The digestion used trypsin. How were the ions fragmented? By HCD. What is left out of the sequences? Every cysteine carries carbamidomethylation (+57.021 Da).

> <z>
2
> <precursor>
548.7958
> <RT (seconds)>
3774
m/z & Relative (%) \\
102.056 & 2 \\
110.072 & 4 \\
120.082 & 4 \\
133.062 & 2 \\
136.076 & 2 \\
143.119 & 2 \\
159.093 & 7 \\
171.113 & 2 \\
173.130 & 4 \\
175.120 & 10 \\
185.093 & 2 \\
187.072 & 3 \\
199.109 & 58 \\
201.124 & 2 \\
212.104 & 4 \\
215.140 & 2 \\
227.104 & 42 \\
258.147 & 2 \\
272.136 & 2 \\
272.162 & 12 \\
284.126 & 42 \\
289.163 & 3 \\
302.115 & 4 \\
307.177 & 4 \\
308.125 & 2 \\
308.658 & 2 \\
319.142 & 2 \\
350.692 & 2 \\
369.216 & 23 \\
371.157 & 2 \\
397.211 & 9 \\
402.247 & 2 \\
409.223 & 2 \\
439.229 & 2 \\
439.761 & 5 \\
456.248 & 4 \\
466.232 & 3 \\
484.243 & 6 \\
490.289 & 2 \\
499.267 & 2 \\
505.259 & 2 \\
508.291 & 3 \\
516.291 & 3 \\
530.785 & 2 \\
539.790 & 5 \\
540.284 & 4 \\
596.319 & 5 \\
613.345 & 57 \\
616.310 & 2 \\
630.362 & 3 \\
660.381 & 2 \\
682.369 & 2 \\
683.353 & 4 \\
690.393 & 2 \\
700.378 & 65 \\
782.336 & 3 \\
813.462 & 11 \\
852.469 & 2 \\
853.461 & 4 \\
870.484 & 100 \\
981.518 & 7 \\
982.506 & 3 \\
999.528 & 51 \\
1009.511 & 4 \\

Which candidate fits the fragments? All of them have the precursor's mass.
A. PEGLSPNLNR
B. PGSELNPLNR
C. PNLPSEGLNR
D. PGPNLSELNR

Final answer: A, PEGLSPNLNR.

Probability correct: 99%
Marked peaks: 175.120 y1; 289.163 y2; 402.247 y3; 516.291 y4; 613.345 y5; 307.177 y5++; 700.378 y6; 350.692 y6++; 813.462 y7; 870.484 y8; 999.528 y9; 227.104 b2; 284.126 b3; 397.211 b4; 484.243 b5; 272.136 y2-NH3; 499.267 y4-NH3; 596.319 y5-NH3; 682.369 y6-H2O; 683.353 y6-NH3; 852.469 y8-H2O; 853.461 y8-NH3; 981.518 y9-H2O; 982.506 y9-NH3; 466.232 b5-H2O; 199.109 a2; 369.216 a4; 456.248 a5; 539.790 prec-H2O++; 540.284 prec-NH3++; 143.119 GL-CO internal; 171.113 GL internal; 173.130 LS-CO internal; 185.093 SP internal; 187.072 EG internal; 201.124 LS internal; 212.104 PN internal; 258.147 GLS internal; 102.056 immonium E